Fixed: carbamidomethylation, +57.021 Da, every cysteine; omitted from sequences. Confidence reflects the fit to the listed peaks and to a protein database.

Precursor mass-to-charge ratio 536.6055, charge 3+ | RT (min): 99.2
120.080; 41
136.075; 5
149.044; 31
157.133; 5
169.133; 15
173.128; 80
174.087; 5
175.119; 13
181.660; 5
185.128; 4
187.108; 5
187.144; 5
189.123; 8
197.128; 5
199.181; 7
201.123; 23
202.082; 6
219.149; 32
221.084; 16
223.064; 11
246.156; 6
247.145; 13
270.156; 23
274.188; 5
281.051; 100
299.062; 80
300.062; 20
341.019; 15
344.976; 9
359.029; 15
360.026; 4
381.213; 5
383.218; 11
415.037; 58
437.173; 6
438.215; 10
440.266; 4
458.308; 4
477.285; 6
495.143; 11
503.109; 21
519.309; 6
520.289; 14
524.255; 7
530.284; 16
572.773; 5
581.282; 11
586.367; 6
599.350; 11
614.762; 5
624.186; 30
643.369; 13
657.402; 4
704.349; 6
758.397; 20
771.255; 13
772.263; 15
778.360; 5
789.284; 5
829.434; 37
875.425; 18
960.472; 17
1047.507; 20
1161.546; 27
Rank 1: TVFVNSMADLFHAR, near certain
Mods: none; Molecular formula: C72H110N20O20S; Calculated mass: 1606.7926 Da; Backbone bonds with an ion: 11 of 13; Protein's organism: Mycobacterium tuberculosis; Neutral mass: 1606.795 Da; Residues whose order the peaks leave open: T1-V2, F3-V4
Peak assignments: 175.119 [y1]; 246.156 [y2]; 383.218 [y3]; 530.284 [y4]; 643.369 [y5]; 758.397 [y6]; 829.434 [y7]; 960.472 [y8]; 1047.507 [y9]; 524.255 [y9 2+]; 1161.546 [y10]; 581.282 [y10 2+]; 704.349 [y12 2+]; 201.123 [b2]; 572.773 [y10-NH3 2+]; 173.128 [a2]; 120.080 [immonium F]

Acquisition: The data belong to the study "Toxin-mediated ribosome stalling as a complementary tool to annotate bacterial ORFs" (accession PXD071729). Organism(s): Mycobacterium tuberculosis H37Rv. Proteolytic enzyme: trypsin. Recorded on Orbitrap Eclipse.